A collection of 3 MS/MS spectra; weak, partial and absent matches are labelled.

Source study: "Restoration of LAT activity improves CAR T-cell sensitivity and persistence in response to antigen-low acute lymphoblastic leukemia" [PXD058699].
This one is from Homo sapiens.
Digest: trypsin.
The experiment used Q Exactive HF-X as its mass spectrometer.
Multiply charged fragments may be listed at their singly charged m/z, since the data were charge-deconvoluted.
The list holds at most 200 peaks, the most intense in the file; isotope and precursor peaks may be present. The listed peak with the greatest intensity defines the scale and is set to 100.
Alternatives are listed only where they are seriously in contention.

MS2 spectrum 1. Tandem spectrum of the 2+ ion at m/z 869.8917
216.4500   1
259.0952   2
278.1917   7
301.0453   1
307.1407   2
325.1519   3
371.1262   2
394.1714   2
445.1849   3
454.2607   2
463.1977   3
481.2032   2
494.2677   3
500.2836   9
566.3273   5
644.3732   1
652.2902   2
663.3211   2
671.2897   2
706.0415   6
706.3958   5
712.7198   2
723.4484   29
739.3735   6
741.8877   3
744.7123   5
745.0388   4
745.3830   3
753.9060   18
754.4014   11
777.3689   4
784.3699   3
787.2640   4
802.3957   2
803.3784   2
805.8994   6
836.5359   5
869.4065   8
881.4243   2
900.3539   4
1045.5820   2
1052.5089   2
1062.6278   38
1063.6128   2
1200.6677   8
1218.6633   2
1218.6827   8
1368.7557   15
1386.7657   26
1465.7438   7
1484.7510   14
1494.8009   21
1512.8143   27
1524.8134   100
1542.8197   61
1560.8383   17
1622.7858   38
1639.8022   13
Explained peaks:
278.19 → y2
723.45 → y5
836.54 → y6
1062.63 → y8
1484.75 → y12
566.33 → y9-H3PO4^2
1218.68 → y10-H3PO4
1386.77 → y12-H3PO4
325.15 → b4-H3PO4
Call: SS[Phospho]PASS[Phospho]PELPWR[Label:13C(6)]PR[Label:13C(6)] (confidence 65%); else S[Phospho]SPASS[Phospho]PELPWR[Label:13C(6)]PR[Label:13C(6)] (confidence 15%); else none of these (confidence 20%)
Source protein: Protein FAM53C (FAM53C, Q9NYF3)
Observed mass: 1737.769 Da

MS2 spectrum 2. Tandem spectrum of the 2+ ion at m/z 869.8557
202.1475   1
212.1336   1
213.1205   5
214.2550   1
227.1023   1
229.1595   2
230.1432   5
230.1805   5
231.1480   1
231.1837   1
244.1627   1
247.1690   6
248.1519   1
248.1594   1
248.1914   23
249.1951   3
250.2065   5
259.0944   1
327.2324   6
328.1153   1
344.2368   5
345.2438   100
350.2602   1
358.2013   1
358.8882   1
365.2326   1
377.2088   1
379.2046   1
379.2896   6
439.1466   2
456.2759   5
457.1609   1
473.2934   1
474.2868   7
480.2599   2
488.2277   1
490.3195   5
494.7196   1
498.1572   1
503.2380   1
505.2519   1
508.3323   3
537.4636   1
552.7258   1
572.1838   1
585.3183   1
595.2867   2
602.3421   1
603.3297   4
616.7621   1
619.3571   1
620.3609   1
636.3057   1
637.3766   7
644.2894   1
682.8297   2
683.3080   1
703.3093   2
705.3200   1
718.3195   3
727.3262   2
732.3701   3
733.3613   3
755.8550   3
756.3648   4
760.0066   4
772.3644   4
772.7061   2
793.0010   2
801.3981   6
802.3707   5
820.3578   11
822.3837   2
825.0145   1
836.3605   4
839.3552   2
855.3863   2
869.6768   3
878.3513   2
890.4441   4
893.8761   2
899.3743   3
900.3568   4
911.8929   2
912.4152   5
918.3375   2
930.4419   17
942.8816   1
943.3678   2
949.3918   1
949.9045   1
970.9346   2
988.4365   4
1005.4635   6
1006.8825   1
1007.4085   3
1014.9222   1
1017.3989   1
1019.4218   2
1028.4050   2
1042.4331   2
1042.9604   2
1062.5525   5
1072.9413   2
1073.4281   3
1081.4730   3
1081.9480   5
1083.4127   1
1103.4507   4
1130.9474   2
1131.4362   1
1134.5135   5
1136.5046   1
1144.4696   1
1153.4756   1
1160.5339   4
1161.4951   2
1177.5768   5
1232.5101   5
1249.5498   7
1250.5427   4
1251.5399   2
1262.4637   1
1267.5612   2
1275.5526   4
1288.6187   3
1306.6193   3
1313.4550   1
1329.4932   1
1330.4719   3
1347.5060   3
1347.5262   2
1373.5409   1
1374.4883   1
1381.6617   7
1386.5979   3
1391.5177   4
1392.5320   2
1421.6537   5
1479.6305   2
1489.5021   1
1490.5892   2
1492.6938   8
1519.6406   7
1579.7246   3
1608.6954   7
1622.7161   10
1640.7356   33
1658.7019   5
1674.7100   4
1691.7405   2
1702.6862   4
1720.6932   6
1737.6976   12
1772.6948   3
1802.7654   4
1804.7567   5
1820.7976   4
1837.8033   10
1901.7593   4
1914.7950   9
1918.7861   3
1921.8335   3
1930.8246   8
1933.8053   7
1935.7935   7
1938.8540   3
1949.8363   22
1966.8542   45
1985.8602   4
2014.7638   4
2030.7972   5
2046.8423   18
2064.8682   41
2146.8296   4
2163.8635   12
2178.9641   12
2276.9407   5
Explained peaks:
250.21 → y2
365.23 → y3
480.26 → y4
595.29 → y5
379.20 → b3
636.31 → b5
918.34 → b7
1374.49 → b11
1489.50 → b12
705.32 → b6-H3PO4
820.36 → b7-H3PO4
1161.50 → b10-H3PO4
1391.52 → b12-H3PO4
1490.59 → b13-H3PO4
1392.53 → b12-H3PO4+i
Call: ESR[Label:13C(6)]QES[Phospho]DPEDDDVK[Label:2H(4)] (confidence 25%); else ES[Phospho]R[Label:13C(6)]QESDPEDDDVK[Label:2H(4)] (confidence 5%); else none of these (confidence 70%)
Observed mass: 1737.697 Da

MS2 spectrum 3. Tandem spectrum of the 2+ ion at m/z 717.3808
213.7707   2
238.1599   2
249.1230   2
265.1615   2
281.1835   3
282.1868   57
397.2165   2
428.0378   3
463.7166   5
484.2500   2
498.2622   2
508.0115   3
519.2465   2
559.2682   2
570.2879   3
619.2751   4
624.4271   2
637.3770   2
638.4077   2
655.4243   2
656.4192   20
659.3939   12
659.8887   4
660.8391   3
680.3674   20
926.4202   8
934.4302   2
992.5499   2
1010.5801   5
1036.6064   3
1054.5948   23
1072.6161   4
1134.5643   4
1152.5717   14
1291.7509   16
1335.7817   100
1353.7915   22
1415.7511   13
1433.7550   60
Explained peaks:
282.19 → y2
397.22 → y3
484.25 → y4
680.37 → y6
660.84 → y11^2
1152.57 → b10
265.16 → y2-NH3
656.42 → b6-H3PO4
1054.59 → b10-H3PO4
1134.56 → b10-H2O
1433.76 → prec
Call: IPLR[Label:13C(6)]TS[Phospho]PVSDTR[Label:13C(6)] (confidence 80%); else IPLR[Label:13C(6)]T[Phospho]SPVSDTR[Label:13C(6)] (confidence 5%)
Source protein: Transcription elongation regulator 1-like protein (TCERG1L, Q5VWI1)
Observed mass: 1432.747 Da